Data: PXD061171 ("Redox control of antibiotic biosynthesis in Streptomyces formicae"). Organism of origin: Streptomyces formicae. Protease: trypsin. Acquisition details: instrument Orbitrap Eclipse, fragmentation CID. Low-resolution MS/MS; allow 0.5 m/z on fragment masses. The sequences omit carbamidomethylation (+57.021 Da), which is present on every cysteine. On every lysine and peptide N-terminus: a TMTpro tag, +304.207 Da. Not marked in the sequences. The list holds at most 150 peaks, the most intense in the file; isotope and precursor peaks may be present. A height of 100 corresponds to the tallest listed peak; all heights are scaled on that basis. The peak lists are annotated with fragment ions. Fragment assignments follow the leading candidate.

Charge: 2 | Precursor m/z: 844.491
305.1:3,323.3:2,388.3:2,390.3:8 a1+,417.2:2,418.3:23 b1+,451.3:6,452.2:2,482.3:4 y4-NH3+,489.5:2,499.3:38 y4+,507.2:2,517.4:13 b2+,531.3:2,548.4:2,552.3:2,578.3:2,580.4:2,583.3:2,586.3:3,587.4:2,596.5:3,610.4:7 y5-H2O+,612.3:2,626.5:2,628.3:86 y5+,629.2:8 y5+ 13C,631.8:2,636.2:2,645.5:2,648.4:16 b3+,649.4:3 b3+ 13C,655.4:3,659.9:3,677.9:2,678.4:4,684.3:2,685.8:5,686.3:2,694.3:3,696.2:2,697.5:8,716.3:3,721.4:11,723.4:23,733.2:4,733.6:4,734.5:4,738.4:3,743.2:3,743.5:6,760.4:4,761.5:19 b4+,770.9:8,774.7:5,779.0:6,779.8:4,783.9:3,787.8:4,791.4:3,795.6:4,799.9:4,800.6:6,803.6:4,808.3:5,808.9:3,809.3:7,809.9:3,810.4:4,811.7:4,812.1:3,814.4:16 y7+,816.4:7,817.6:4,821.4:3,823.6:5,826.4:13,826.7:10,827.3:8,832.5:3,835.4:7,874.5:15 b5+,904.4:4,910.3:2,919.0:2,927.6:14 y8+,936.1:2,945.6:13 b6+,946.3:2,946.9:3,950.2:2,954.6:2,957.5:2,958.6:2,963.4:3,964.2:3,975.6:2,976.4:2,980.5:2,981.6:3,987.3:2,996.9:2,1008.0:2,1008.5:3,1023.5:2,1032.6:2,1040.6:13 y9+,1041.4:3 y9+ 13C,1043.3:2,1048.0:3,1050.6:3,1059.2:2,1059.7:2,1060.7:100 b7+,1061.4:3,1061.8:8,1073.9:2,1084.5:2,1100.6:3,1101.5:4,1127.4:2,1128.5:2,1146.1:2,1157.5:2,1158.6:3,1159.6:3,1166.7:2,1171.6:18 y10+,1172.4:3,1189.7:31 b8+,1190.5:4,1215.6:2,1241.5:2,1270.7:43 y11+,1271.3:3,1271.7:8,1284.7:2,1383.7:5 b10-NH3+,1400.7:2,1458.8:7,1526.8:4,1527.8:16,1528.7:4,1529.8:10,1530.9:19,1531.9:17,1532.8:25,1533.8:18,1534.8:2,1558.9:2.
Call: IVMLLADEPNIR (prob. 99%)
PTMs: only the fixed ones; Formula: C69[13C]7H131N17[15N]2O21S; Calculated monoisotopic mass: 1686.9663 Da; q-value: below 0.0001; From protein: Aspartate--tRNA ligase (aspS, A0ABY3WCB5); Position in protein: 536-547; Taxon: Streptomyces formicae; Measured neutral mass: 1686.967 Da; Residues the ladder does not order: P9-R12